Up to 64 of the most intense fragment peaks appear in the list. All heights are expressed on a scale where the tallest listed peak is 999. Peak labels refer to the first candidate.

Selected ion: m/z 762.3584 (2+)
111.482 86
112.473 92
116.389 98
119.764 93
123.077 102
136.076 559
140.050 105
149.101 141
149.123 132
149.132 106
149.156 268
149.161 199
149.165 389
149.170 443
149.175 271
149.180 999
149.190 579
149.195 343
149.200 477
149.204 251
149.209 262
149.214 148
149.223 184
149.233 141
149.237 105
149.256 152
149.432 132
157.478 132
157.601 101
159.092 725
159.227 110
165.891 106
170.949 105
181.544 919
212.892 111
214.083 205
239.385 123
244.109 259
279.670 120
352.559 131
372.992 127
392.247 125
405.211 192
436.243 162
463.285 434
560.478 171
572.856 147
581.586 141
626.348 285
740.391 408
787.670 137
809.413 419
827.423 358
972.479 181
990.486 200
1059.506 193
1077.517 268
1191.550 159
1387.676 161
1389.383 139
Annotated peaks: 392.247 [b1]; 463.285 [b2]; 626.348 [b3]; 740.391 [b4]; 827.423 [b5]; 990.486 [b6]; 1077.517 [b7]; 809.413 [b5-H2O]; 972.479 [b6-H2O]; 1059.506 [b7-H2O]; 136.076 [Y immonium]; 159.092 [W immonium]
Top candidate: [TMTpro]-SAYNSYSWGAN [secure, 99%]
Modifications: a TMTpro tag on the N-terminus | Formula: C62[13C]7H95N15[15N]2O22 | Calculated monoisotopic mass: 1522.7013 Da | Explained intensity: 29% | Species: Mus musculus | Precursor neutral mass: 1522.702 Da | Residues whose order the peaks leave open: W8-N11

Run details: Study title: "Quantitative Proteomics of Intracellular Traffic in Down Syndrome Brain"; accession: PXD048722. The origin of the sample is Mus musculus. The sample: strain: Ts65Dn x B6C3F1 offspring; material: cerebral cortex synaptic fraction; extract: Triton-insoluble synaptic fraction. The protein sample was treated with trypsin for digestion. Data were collected on Orbitrap Fusion.